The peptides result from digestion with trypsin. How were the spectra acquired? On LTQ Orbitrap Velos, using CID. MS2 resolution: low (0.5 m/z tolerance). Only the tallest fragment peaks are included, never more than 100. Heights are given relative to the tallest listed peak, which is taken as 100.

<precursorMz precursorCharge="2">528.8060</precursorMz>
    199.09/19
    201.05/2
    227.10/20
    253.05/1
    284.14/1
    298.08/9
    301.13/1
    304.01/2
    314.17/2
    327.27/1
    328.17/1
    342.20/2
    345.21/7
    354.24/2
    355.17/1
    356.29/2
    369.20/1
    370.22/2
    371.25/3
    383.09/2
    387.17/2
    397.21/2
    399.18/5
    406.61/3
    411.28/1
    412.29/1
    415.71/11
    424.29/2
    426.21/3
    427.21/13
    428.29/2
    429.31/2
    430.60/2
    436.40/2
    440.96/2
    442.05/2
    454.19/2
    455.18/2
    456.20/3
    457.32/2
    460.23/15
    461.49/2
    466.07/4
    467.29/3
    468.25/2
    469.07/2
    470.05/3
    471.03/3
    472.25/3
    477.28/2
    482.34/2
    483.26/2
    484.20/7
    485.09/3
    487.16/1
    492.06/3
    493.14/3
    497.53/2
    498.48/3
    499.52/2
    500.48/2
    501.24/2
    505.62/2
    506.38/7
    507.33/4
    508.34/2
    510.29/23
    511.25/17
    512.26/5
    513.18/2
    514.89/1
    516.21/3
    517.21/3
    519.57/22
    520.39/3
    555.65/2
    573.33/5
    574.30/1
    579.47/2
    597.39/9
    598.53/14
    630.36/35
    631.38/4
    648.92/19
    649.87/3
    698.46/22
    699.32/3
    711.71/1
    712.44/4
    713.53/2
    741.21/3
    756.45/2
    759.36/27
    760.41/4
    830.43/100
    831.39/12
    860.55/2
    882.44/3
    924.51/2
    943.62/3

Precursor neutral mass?
The m/z less the proton mass (1.00728), all multiplied by 2, is 1055.597 Da.

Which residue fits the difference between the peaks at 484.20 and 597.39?
The gap equals 113.19 and corresponds to leucine or isoleucine (L/I), which has a residue mass of 113.08.

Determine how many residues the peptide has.
Its length is 10 residues.

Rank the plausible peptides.
LLAEGIDGLR
Est. probability: 0.99
Runners-up: none in contention

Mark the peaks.
  830.43 y8
  630.36 y6
  759.36 y7
  519.57 p-H2O++
  227.10 b2
  199.09 a2
  460.23 y4
  427.21 b4
  831.39 y8 M+1
  415.71 y8++
  298.08 b3
  597.39 b6
  345.21 y3
  484.20 b5
  573.33 y5
  399.18 a4
  712.44 b7
  631.38 y6 M+1
  760.41 y7 M+1
  472.25 y9++
  485.09 b5 M+1
  882.44 b9
  428.29 b4 M+1
  713.53 b7 M+1
  574.30 y5 M+1

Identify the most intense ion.
m/z 830.43 is due to y8, that is, the last 8 residues (AEGIDGLR), charge 1+.